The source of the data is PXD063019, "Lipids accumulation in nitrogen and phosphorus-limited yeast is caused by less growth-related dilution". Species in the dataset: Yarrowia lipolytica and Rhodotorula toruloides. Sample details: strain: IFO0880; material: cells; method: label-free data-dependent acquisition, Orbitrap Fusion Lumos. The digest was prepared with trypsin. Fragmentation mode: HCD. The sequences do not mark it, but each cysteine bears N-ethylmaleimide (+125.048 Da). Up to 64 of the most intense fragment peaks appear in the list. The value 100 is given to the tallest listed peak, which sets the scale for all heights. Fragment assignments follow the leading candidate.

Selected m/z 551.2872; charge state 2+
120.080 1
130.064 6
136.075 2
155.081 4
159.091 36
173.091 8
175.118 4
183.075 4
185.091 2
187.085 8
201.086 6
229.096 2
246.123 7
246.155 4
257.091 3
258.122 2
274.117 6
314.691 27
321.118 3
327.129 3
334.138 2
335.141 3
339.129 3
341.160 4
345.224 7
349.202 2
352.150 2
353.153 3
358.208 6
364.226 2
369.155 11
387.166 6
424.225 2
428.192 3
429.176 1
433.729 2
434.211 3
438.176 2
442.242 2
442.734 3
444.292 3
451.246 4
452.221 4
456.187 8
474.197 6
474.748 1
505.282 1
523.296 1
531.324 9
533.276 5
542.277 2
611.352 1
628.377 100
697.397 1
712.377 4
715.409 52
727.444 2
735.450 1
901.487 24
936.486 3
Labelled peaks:
| m/z | ion |
|---|---|
| 175.118 | y1 +R |
| 246.155 | y2 +A |
| 345.224 | y3 +V |
| 444.292 | y4 +V |
| 531.324 | y5 +S |
| 628.377 | y6 +P |
| 314.691 | y6^2 |
| 715.409 | y7 +S |
| 358.208 | y7^2 |
| 901.487 | y8 +W |
| 451.246 | y8^2 |
| 201.086 | b2 +EA |
| 387.166 | b3 +W |
| 474.197 | b4 +S |
| 611.352 | y6-NH3 |
| 697.397 | y7-H2O |
| 349.202 | y7-H2O^2 |
| 442.242 | y8-H2O^2 |
| 442.734 | y8-NH3^2 |
| 183.075 | b2-H2O |
| 369.155 | b3-H2O |
| 456.187 | b4-H2O |
| 173.091 | a2 |
| 542.277 | precursor-H2O^2 |
| 185.091 | internal-SP |
| 246.123 | internal-WS-CO |
| 258.122 | internal-AW |
| 274.117 | internal-WS |
| 159.091 | immonium W |
Suggested sequence: EAWSPSVVAR
ID confidence: high, 99%
Close rivals: nothing close
Precursor error: -1.5 ppm
Bond coverage: 8 of 9
Order not shown by the fragments: E1-A2